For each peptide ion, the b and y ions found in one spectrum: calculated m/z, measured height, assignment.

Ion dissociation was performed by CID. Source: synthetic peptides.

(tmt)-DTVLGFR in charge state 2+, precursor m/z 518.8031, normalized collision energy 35
692.409 = 100% y6+
715.419 = 99% b5+
345.197 = 77% b1+
658.397 = 73% b4+
862.487 = 51% b6+
545.313 = 48% b3+
175.119 = 29% y1+
446.245 = 24% b2+
492.293 = 17% y4+
591.361 = 14% y5+
379.209 = 8% y3+
322.187 = 5% y2+

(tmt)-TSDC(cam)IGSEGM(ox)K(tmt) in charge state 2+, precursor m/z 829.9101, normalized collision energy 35
533.277 = 100% b3+
1126.543 = 69% y8+
1079.488 = 37% b8+
580.333 = 27% y3+
806.392 = 21% b5+
693.307 = 17% b4+
376.276 = 13% y1+
853.429 = 11% y6+
1328.602 = 11% y10+
796.407 = 10% y5+
1283.545 = 9% b10+
331.218 = 8% b1+
966.513 = 8% y7+
863.413 = 7% b6+
418.250 = 5% b2+
1136.509 = 5% b9+
664.805 = 4% y10++
950.445 = 4% b7+
1241.570 = 3% y9+
483.760 = 2% y7++
523.311 = 2% y2+
709.375 = 2% y4+
398.707 = 1% y5++

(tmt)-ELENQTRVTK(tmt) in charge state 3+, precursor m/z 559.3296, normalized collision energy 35
538.325 = 100% y7++
550.799 = 36% b7++
659.388 = 28% y9++
601.339 = 20% b3+
477.323 = 18% y2+
576.392 = 15% y3+
715.382 = 15% b4+
376.276 = 13% y1+
472.297 = 9% b2+
359.213 = 8% b1+
602.846 = 8% y8++
600.333 = 6% b8++
650.857 = 5% b9++
843.441 = 5% b5+
417.274 = 4% y5++
481.303 = 4% y6++
944.489 = 3% b6+
961.599 = 3% y6+
366.750 = 2% y4++
288.700 = 1% y3++
732.493 = 1% y4+

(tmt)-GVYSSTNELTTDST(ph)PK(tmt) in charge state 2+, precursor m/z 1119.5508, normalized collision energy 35
473.328 = 100% y2+
1497.727 = 41% b12+
741.375 = 13% y4+
1067.521 = 13% b8+
957.449 = 8% y6+
1180.605 = 8% b9+
376.276 = 7% y1+
1058.497 = 7% y7+
636.355 = 6% b4+
1281.652 = 6% b10+
549.323 = 5% b3+
824.435 = 5% b6+
723.387 = 4% b5+
938.478 = 4% b7+
386.260 = 3% b2+
856.401 = 3% y5+
976.459 = 3% y15++
1171.581 = 3% y8+
1382.700 = 3% b11+
1584.759 = 3% b13+
1602.746 = 3% y12+
654.343 = 2% y3+
758.361 = 2% y11++
801.877 = 2% y12++
1515.714 = 2% y11+
1689.778 = 2% y13+
586.294 = 1% y8++
650.815 = 1% y9++
845.393 = 1% y13++
1414.666 = 1% y10+
1765.773 = 1% b14+
1862.826 = 1% b15+

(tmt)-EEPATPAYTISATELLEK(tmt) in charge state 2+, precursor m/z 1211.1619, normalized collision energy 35
1664.931 = 100% y13+
488.255 = 69% b2+
757.393 = 58% b5+
1119.646 = 52% y8+
1189.594 = 51% b9+
1934.068 = 46% y16+
656.345 = 33% b4+
1333.778 = 33% y10+
1088.546 = 31% b8+
376.276 = 24% y1+
961.577 = 24% y6+
731.486 = 22% y4+
1032.614 = 21% y7+
1496.841 = 20% y11+
505.318 = 18% y2+
618.402 = 18% y3+
925.483 = 17% b7+
860.529 = 16% y5+
1302.678 = 14% b10+
1765.979 = 13% y14+
1917.005 = 13% b16+
1232.730 = 12% y9+
1389.710 = 12% b11+
359.213 = 11% b1+
1690.837 = 9% b14+
585.308 = 8% b3+
1460.747 = 8% b12+
967.538 = 7% y16++
1561.795 = 7% b13+
919.011 = 6% y15++
832.969 = 5% y13++
854.446 = 5% b6+
1032.059 = 5% y17++
1803.921 = 5% b15+
1567.878 = 4% y12+
784.443 = 3% y12++
883.493 = 3% y14++
1837.016 = 2% y15+
616.869 = 1% y9++

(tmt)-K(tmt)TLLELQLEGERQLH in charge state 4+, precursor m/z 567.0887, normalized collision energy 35
704.093 = 100% b14+++
666.398 = 66% b13+++
522.347 = 40% b5++
642.918 = 40% b7++
623.712 = 11% b12+++
699.460 = 11% b8++
739.385 = 11% y6+
999.093 = 11% b13++
578.889 = 10% b6++
763.982 = 10% b9++
868.427 = 7% y7+
370.196 = 6% y6++
401.284 = 5% b3++
457.826 = 5% b4++
555.289 = 5% y9++
587.428 = 5% b1+
857.014 = 4% b11++
981.511 = 4% y8+
434.717 = 2% y7++
491.259 = 2% y8++
553.320 = 2% y4+
611.831 = 2% y10++
682.363 = 2% y5+
732.894 = 2% y12++
277.164 = 1% y4++
344.742 = 1% b2++
792.492 = 1% b10++

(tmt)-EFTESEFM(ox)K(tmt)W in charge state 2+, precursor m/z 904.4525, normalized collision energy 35
802.408 = 100% b9++
736.371 = 19% b4+
952.446 = 15% b6+
1072.533 = 15% y6+
1099.515 = 9% b7+
359.213 = 8% b1+
856.459 = 8% y4+
1449.692 = 8% y9+
562.355 = 7% y2+
506.281 = 6% b2+
607.329 = 6% b3+
823.404 = 6% b5+
1246.550 = 5% b8+
1302.624 = 5% y8+
709.390 = 4% y3+
1201.576 = 4% y7+
985.501 = 3% y5+

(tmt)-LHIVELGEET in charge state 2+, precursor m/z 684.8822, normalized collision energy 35
625.353 = 100% b9++
560.832 = 55% b8++
821.508 = 20% b5+
934.592 = 19% b6+
411.258 = 18% b5++
467.800 = 18% b6++
692.466 = 14% b4+
496.311 = 13% b7++
593.397 = 12% b3+
249.108 = 8% y2+
548.256 = 7% y5+
1120.656 = 7% b8+
991.614 = 6% b7+
435.172 = 5% y4+
480.313 = 5% b2+
776.367 = 4% y7+
343.254 = 2% b1+
677.299 = 1% y6+

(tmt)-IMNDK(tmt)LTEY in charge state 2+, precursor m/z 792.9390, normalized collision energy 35
703.365 = 100% b4+
702.402 = 33% b8++
882.513 = 19% y5+
637.881 = 12% b7++
1242.624 = 10% y8+
587.357 = 9% b6++
525.255 = 7% y4+
530.815 = 7% b5++
474.295 = 5% b2+
343.254 = 4% b1+
1111.583 = 4% y7+
588.338 = 3% b3+
621.815 = 2% y8++
997.540 = 2% y6+
1060.623 = 1% b5+

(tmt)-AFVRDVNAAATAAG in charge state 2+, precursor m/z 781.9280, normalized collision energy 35
708.893 = 100% b12++
744.412 = 81% b13++
673.375 = 64% b11++
745.384 = 42% y9+
622.851 = 33% b10++
587.333 = 13% b9++
818.472 = 12% b5+
1244.695 = 8% b10+
551.814 = 7% b8++
1173.658 = 6% b9+
703.445 = 3% b4+
1102.621 = 3% b8+
448.276 = 2% b2+
516.295 = 2% b7++
917.541 = 2% b6+
1016.512 = 2% y11+
1031.583 = 2% b7+
1262.649 = 2% y13+
1345.743 = 2% b11+
301.207 = 1% b1+
532.273 = 1% y7+
547.344 = 1% b3+
631.828 = 1% y13++
1115.580 = 1% y12+

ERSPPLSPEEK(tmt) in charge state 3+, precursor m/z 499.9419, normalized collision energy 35
366.210 = 100% y4++
767.405 = 42% b7+
409.727 = 19% y5++
376.276 = 13% y1+
561.775 = 12% b10++
680.373 = 10% b6+
505.318 = 9% y2+
384.206 = 8% b7++
634.361 = 6% y3+
731.414 = 6% y4+
432.732 = 4% b8++
466.269 = 3% y6++
563.321 = 3% y8++
470.236 = 2% b4+

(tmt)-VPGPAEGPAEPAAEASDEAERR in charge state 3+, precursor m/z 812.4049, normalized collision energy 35
329.239 = 100% b1+
828.385 = 89% y16++
1134.599 = 58% b10+
780.445 = 55% b6+
330.675 = 45% y5++
331.220 = 30% y2+
660.342 = 25% y5+
1775.865 = 22% b17+
837.467 = 20% b7+
230.635 = 19% y3++
1301.608 = 19% y12+
976.951 = 14% y19++
483.313 = 9% b3+
1302.689 = 9% b12+
1502.769 = 9% b14+
531.300 = 8% y4+
933.438 = 8% y8+
266.154 = 6% y4++
715.829 = 5% y13++
1133.518 = 5% y10+
651.403 = 3% b5+
775.369 = 3% y6+
862.401 = 3% y7+
934.520 = 3% b8+
1062.481 = 3% y9+
1373.726 = 3% b13+
1655.762 = 3% y16+
426.291 = 2% b2+
602.781 = 2% y11++
1131.048 = 2% b21++
1430.651 = 2% y13+
1573.806 = 2% b15+
1904.907 = 2% b18+

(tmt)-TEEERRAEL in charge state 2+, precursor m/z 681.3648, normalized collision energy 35
615.817 = 100% b8++
718.346 = 47% b4+
644.384 = 42% y5+
589.303 = 27% b3+
460.260 = 14% b2+
773.426 = 14% y6+
551.296 = 11% b7++
488.283 = 10% y4+
515.778 = 10% b6++
902.469 = 10% y7+
516.259 = 7% y8++
874.447 = 6% b5+
331.218 = 3% b1+
437.727 = 2% b5++
451.738 = 2% y7++
1031.512 = 1% y8+